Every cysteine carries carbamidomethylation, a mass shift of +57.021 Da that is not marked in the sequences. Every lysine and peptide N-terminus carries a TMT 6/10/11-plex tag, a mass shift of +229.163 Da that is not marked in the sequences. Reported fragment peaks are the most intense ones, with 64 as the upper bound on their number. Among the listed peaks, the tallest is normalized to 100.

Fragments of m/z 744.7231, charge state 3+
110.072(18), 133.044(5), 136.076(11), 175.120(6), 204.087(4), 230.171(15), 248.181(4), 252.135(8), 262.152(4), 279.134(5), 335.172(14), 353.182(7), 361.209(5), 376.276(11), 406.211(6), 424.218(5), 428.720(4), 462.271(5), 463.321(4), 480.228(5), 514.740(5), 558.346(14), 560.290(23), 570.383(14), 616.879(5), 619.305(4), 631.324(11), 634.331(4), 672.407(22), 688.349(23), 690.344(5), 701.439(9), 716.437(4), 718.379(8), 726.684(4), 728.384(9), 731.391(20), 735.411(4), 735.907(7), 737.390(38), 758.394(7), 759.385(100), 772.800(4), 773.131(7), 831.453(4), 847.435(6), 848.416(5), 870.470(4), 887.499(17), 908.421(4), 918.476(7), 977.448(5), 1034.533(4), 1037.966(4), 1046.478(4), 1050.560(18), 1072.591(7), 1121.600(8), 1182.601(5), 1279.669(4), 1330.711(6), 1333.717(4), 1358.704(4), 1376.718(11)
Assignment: NTN[+0.9840]AGAPPGTAYQSPLSLSR
Probability: 65%
Not ruled out: N[+0.9840]TNAGAPPGTAYQSPLSLSR, probability 35%
Localization is not certain.
Protein's organism: Rattus norvegicus
Observed mass: 2231.147 Da
What each peak is for the leading candidate: [(175.120, "y1"), (262.152, "y2"), (462.271, "y4"), (672.407, "y6"), (887.499, "y8"), (1050.560, "y9"), (1121.600, "y10"), (1279.669, "y12"), (1376.718, "y13"), (737.390, "y14++"), (560.290, "b3"), (631.324, "b4"), (688.349, "b5"), (759.385, "b6"), (1182.601, "b11"), (870.470, "y8-NH3"), (1358.704, "y13-H2O"), (728.384, "y14-H2O++"), (731.391, "a6"), (252.135, "internal-PPG"), (353.182, "internal-PPGT"), (424.218, "internal-PPGTA"), (136.076, "Y immonium"), (230.171, "tag ion")]

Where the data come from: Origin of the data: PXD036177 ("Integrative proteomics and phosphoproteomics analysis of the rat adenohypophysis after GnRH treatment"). Organism(s): Rattus norvegicus. Experimental condition: material: adenohypophysis; multiplexed conditions: negative control and GnRH (gonadorelin) treated. Protease: trypsin. Note that the data were acquired on Q Exactive HF with HCD fragmentation.